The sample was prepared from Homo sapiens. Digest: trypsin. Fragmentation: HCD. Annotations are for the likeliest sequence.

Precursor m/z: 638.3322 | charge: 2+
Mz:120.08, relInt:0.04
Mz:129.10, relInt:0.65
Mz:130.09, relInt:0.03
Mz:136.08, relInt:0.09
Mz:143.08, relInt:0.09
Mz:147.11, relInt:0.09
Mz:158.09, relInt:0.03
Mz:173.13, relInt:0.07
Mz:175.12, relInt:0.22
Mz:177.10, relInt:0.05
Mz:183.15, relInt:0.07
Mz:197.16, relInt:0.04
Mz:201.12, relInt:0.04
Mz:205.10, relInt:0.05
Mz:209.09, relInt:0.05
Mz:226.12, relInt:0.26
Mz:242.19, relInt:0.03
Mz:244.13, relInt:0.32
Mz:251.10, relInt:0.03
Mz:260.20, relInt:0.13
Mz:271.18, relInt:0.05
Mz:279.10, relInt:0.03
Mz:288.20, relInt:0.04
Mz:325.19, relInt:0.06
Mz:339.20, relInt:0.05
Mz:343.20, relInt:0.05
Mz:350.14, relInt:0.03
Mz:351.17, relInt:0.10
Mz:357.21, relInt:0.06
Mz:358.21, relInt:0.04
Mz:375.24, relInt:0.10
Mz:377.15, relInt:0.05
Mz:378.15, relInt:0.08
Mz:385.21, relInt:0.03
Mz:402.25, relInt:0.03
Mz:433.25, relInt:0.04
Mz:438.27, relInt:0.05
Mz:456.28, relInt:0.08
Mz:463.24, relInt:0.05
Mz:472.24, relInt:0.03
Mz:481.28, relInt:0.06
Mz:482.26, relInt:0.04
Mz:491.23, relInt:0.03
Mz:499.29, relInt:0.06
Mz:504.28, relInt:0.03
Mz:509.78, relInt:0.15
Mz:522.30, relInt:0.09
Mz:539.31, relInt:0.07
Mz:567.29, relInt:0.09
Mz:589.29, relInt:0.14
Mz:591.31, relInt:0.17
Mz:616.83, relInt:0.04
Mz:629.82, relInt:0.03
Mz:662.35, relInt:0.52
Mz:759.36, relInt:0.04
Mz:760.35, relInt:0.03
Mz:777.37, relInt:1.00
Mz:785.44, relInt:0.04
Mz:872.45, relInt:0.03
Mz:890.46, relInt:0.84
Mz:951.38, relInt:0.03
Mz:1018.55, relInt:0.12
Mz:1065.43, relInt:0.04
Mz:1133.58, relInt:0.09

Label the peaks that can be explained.
y1 +R	175.12
y2 +L	288.20
y3 +S	375.24
y4 +E	504.28
y5 +S	591.31
y6 +A	662.35
y7 +D	777.37
y8 +L	890.46
y9 +K	1018.55
y9(2+)	509.78
y10 +D	1133.58
y10(2+)	567.29
b1 +[+43.0058]-V	143.08
b4 +DKL	499.29
y1-NH3	158.09
y2-NH3	271.18
y7-H2O	759.36
y7-NH3	760.35
y8-H2O	872.45
b4-H2O	481.28
b4-NH3	482.26
a3	358.21
prec-NH3(2+)	629.82
SL-CO internal	173.13
SL internal	201.12
KL internal	242.19
DK internal	244.13
DKL internal	357.21
DKLD internal	472.24

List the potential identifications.
[+43.0058]-VDKLDASESLR, very strong

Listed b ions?
b1 and b4.